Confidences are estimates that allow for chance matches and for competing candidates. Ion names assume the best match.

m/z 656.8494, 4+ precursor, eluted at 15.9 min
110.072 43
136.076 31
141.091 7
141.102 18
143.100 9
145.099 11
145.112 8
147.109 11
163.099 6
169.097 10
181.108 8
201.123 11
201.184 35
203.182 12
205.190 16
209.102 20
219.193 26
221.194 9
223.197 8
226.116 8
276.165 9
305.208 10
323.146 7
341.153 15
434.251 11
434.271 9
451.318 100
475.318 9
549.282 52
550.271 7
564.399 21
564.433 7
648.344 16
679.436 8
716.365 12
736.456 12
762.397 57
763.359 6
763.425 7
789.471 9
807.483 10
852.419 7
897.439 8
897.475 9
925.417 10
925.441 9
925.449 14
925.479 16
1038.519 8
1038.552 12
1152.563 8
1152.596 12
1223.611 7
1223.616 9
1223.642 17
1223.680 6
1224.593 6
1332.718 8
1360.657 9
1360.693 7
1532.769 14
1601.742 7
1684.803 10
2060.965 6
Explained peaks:
451.318 y1 +K(+304.21)
564.399 y2 +L
679.436 y3 +D
736.456 y4 +G
807.483 y5 +A
434.251 b1 +(+304.21)-E
549.282 b2 +D
648.344 b3 +V
762.397 b4 +N
925.449 b5 +Y
1038.552 b6 +I
1152.596 b7 +N
1223.616 b8 +A
1360.693 b9 +H
716.365 b10(2+) +A
1532.769 b11 +T
2060.965 b17
789.471 y5-18
852.419 b13-17(2+)
141.102 int PA-28
169.097 int PA
181.108 int AH-28
209.102 int AH
226.116 int PAG
323.146 int NAH
110.072 imm. H
136.076 imm. Y
Leading candidate: (+304.21)-EDVNYINAHATSTPAGDLK(+304.21)
Probability correct: 99%
Formula: C100[13C]14H182N30[15N]2O38; Monoisotopic mass: 2623.3703 Da; Precursor error: -0.7 ppm; Bonds covered: 16 of 18; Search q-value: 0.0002; Order not shown by the fragments: S12-P14

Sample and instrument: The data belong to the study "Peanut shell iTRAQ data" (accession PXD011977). In terms of species, the sample is from Arachis hypogaea. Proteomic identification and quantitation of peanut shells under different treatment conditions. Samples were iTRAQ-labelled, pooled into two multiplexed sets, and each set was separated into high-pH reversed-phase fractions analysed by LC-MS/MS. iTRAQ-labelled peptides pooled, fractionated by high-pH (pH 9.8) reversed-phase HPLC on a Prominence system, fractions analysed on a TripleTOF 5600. Recorded for this sample: run type: fraction series; material: shell; extract: high-pH reversed-phase peptide fraction; itraq channels: mixed treatment conditions. Proteins were cut into peptides with trypsin. MS/MS acquired on TripleTOF 5600.